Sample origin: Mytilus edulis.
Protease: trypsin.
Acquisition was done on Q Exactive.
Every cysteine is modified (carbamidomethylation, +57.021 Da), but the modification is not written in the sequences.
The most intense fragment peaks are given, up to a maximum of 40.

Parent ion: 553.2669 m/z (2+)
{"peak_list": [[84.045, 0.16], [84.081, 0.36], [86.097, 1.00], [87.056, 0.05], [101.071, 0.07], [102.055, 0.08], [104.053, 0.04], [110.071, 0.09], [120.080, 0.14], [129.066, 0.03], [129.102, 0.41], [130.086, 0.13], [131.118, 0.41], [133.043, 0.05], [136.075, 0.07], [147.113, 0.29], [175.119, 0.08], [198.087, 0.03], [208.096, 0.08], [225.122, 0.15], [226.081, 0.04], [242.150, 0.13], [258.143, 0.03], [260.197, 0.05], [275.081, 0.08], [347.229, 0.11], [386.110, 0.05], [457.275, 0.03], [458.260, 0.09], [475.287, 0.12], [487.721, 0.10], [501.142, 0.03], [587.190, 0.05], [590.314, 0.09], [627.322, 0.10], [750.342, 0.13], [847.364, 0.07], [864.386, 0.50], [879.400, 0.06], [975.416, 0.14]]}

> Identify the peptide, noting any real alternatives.
LQNCDQSLK
Assignment confidence: near certain, 99%

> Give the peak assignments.
immonium Q-NH3 (84.045), immonium K-NH3 (84.081), immonium L/I (86.097), immonium N (87.056), immonium Q (101.071), y1-H2O+ (129.102), y1-NH3+ (130.086), immonium C(cam) (133.043), y1+ (147.113), b2-NH3+ (225.122), b2+ (242.150), y2+ (260.197), internal NC (275.081), y3+ (347.229), y4-H2O+ (457.275), y4-NH3+ (458.260), y4+ (475.287), y8-H2O++ (487.721), y5+ (590.314), y6+ (750.342), y7-NH3+ (847.364), y7+ (864.386), y8-NH3+ (975.416)